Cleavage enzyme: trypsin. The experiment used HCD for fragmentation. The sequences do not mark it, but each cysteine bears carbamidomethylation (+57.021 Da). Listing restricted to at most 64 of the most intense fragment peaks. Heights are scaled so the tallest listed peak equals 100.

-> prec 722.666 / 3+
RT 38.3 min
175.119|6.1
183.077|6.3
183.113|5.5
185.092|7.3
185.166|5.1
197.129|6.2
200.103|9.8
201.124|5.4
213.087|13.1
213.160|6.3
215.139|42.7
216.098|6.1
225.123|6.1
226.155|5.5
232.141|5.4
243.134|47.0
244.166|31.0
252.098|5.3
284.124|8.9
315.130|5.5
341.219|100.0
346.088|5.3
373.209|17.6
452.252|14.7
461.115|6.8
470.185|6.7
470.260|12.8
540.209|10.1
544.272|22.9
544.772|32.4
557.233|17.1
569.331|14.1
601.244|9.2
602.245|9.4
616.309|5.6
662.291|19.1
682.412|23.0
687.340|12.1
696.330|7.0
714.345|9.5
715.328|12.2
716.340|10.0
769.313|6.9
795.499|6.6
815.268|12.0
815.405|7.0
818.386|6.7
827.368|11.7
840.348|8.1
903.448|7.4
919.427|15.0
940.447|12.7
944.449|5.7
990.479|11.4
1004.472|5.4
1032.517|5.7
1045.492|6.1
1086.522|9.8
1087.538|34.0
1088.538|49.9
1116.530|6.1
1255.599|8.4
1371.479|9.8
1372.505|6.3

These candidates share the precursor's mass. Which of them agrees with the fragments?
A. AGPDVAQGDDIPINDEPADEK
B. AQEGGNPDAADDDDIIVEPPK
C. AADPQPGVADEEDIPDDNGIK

Option: B; peptide: AQEGGNPDAADDDDIIVEPPK. Totals of matched b and y ions: 1 for A, 13 for B and 0 for C.

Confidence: 0.99
Fragment annotation:
m/z 244.166: y2
m/z 341.219: y3
m/z 470.260: y4
m/z 569.331: y5
m/z 682.412: y6
m/z 795.499: y7
m/z 1255.599: y11
m/z 919.427: y18++
m/z 200.103: b2
m/z 557.233: b6
m/z 769.313: b8
m/z 840.348: b9
m/z 1371.479: b14
m/z 226.155: y2-H2O
m/z 452.252: y4-H2O
m/z 183.077: b2-NH3
m/z 540.209: b6-NH3
m/z 284.124: int(PDA)
m/z 315.130: int(QEG)
m/z 346.088: int(DDD)
m/z 461.115: int(DDDD)